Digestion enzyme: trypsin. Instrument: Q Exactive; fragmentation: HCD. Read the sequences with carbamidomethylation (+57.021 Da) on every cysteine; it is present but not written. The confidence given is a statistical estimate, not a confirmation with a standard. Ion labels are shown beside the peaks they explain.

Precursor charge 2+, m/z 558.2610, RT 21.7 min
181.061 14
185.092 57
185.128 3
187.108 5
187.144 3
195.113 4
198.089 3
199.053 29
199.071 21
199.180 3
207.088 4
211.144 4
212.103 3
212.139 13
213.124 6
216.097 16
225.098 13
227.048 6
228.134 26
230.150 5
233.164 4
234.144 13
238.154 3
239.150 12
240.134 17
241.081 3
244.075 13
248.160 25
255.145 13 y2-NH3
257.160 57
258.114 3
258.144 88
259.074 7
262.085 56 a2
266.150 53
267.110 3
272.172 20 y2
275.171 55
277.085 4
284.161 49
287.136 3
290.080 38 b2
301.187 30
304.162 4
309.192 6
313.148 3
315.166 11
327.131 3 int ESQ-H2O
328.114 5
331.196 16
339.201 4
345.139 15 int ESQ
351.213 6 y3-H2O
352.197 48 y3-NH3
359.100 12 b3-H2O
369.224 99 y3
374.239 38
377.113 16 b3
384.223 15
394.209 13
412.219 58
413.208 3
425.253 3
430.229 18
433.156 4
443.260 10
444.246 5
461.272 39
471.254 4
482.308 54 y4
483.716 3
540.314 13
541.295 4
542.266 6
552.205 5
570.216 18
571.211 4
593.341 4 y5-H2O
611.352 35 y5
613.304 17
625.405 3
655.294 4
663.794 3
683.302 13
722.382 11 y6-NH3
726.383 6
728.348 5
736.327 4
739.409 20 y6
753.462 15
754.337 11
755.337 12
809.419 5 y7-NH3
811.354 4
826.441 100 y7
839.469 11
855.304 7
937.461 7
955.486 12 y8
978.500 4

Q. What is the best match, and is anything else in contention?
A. CESQELPPR
Match probability: 0.99

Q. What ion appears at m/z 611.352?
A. m/z 611.352 is due to y5, that is, the last 5 residues (ELPPR), charge 1+.

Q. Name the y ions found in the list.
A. y2, y3, y4, y5, y6, y7 and y8.